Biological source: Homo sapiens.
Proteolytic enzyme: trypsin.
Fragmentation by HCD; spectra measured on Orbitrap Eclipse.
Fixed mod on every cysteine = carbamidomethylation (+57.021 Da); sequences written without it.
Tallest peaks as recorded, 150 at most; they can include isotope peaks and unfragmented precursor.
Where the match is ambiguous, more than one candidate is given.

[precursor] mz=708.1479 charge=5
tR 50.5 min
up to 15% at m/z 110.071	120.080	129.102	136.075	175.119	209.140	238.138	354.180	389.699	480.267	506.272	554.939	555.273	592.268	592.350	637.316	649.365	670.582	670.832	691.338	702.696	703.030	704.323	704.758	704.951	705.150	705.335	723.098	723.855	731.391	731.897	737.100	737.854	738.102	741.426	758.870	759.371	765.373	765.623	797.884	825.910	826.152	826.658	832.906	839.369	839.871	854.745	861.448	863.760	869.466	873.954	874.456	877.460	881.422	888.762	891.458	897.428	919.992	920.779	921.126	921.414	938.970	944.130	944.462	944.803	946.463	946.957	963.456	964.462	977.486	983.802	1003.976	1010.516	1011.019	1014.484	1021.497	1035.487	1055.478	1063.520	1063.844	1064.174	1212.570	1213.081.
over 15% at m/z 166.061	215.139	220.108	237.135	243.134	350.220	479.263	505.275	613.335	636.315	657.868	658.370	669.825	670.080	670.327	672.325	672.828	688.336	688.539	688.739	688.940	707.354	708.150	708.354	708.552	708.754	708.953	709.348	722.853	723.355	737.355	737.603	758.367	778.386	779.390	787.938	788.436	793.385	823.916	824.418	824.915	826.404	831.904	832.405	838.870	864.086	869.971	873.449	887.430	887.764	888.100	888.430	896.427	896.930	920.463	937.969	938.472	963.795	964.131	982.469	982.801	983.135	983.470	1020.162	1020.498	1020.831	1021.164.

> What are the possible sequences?
- VHIEIGPDGRVTGEADVEFATHEEAVAAMSKDR 0.99

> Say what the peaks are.
y1 at 175.119, y4 at 505.275, y5 at 636.315, y6^2+ at 354.180, y7 at 778.386, y7^2+ at 389.699, y8 at 877.460, y12^2+ at 672.325, y13^2+ at 722.853, y14^2+ at 758.367, y15^2+ at 831.904, y15^3+ at 554.939, y16^2+ at 896.427, y27^3+ at 963.456, y28^3+ at 982.469, y29^3+ at 1020.162, y32^5+ at 688.336, b2 at 237.135, b3 at 350.220, b4 at 479.263, b5 at 592.350, b6 at 649.365, b8 at 861.448, b16^2+ at 823.916, b17^2+ at 873.449, b18^2+ at 937.969, b24^3+ at 863.760, b25^3+ at 887.430, b26^3+ at 920.463, b27^3+ at 944.130, a2 at 209.140, precursor^5+ at 708.150, internal-IE-CO at 215.139, internal-IE at 243.134, immonium H at 110.071, immonium F at 120.080, b2 M+1 at 238.138, b4 M+1 at 480.267, y15^3+ M+1 at 555.273, y5 M+1 at 637.316, y12^2+ M+1 at 672.828, y32^5+ M+1 at 688.539, y32^5+ M+2 at 688.739, y32^5+ M+3 at 688.940, precursor^5+ M+1 at 708.354, precursor^5+ M+2 at 708.552, precursor^5+ M+3 at 708.754, y13^2+ M+1 at 723.355, y13^2+ M+2 at 723.855, y14^2+ M+1 at 758.870, y14^2+ M+2 at 759.371, y7 M+1 at 779.390, b16^2+ M+1 at 824.418, b16^2+ M+2 at 824.915, y15^2+ M+1 at 832.405, y15^2+ M+2 at 832.906, b17^2+ M+1 at 873.954, b17^2+ M+2 at 874.456, b25^3+ M+1 at 887.764, b25^3+ M+2 at 888.100, b25^3+ M+3 at 888.430, y16^2+ M+1 at 896.930, y16^2+ M+2 at 897.428, b18^2+ M+1 at 938.472, b18^2+ M+2 at 938.970, b27^3+ M+1 at 944.462, b27^3+ M+2 at 944.803, y27^3+ M+1 at 963.795, y27^3+ M+2 at 964.131, y27^3+ M+3 at 964.462, y28^3+ M+1 at 982.801, y28^3+ M+2 at 983.135, y28^3+ M+3 at 983.470, y29^3+ M+1 at 1020.498, y29^3+ M+2 at 1020.831, y29^3+ M+3 at 1021.164